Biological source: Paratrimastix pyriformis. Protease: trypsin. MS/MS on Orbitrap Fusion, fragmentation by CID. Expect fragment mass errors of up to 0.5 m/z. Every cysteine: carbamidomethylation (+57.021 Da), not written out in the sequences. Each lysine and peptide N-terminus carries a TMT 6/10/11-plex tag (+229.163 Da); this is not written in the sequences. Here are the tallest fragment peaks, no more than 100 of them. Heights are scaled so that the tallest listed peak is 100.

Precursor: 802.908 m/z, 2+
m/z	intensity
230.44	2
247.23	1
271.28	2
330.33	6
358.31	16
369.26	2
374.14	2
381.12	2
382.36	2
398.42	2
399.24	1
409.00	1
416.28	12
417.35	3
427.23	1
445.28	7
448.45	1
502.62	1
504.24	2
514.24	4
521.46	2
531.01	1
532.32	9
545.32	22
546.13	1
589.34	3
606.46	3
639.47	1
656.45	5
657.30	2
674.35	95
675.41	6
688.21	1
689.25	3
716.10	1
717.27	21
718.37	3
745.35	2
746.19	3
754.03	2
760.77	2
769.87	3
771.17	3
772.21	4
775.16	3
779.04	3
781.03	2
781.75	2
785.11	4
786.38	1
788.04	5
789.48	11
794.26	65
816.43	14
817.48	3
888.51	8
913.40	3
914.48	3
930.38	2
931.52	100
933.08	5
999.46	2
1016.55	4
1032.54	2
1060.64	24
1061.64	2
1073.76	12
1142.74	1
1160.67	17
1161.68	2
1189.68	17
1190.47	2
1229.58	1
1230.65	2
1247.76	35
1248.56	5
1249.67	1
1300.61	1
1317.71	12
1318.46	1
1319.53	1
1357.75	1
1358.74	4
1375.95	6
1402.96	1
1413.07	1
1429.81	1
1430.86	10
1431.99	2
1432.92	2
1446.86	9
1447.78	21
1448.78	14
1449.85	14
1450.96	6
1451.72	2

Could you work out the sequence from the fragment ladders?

The precursor's neutral mass is 1603.801 Da, given m/z 802.908 and charge 2+.

From a start of water plus a proton (19.018), the y ions read from the C-terminal end:
y 416.28: +397.26 = an open gap
y 545.32: +129.04 = E
y 674.35: +129.03 = E
y 789.48: +115.13 = D
y 888.51: +99.03 = V
y 1016.55: +128.04 = Q
y 1073.76: +57.21 = G
y 1160.67: +86.91 = S
y 1247.76: +87.09 = S
Subtract the last y ion from the whole peptide (MH+): 357.05 = Q with the terminal +229.16

Here is the b series, read from the N-terminus and starting from a proton (1.007):
b1 358.31: +357.30 = Q with the terminal +229.16
b2 445.28: +86.97 = S
b3 532.32: +87.04 = S
b4 589.34: +57.02 = G
b5 717.27: +127.93 = Q
b6 816.43: +99.16 = V
b7 931.52: +115.09 = D
b8 1060.64: +129.12 = E
b9 1189.68: +129.04 = E
b10 1317.71: +128.03 = Q
b11 1430.86: +113.15 = L/I
The last b ion falls 155.94 short of MH+ minus water, which corresponds to R

The matched peptide reads QSSGQVDEEQIR and has a calculated mass of 1603.800 Da. Telling L from I takes more than these masses.

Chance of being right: 0.99
Fragment annotation: 416.28: y3, 545.32: y4, 674.35: y5, 789.48: y6, 888.51: y7, 1016.55: y8, 1073.76: y9, 1160.67: y10, 1247.76: y11, 358.31: b1, 445.28: b2, 532.32: b3, 589.34: b4, 717.27: b5, 816.43: b6, 931.52: b7, 1060.64: b8, 1189.68: b9, 1317.71: b10, 1430.86: b11, 271.28: y2-NH3, 656.45: y5-H2O, 514.24: b3-H2O, 913.40: b7-H2O, 914.48: b7-NH3, 330.33: a1, 794.26: precursor-H2O^2+, 546.13: y4 iso1, 675.41: y5 iso1, 718.37: b5 iso1, 817.48: b6 iso1, 1061.64: b8 iso1, 1161.68: y10 iso1, 1248.56: y11 iso1, 1431.99: b11 iso1